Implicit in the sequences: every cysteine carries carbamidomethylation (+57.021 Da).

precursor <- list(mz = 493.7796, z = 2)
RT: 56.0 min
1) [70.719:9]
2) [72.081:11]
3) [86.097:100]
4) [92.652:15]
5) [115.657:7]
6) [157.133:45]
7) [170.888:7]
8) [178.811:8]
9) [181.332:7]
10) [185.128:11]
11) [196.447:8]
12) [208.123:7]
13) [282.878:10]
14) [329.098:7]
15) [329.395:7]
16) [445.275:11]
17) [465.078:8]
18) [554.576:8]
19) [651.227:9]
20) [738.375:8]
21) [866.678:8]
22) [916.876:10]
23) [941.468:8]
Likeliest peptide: ALEDIGQLK (90%)
PTMs: none
Error: +0.2 ppm
Matched intensity: 51%
Protein: Keratin, type II cytoskeletal 8 (LOC115577207, A0A671WU88)
Protein positions: 295-303
Taxon: Sparus aurata
Peaks accounted for: 445.28: y4+ | 185.13: b2+ | 157.13: a2+ | 86.10: Imm-L/I

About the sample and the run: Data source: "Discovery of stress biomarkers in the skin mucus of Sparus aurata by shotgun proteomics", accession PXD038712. Taxonomy: Sparus aurata. Conditions of this sample: material: skin mucus; treatment: hypoxia. Cleavage enzyme: trypsin. Spectra were acquired on Q Exactive.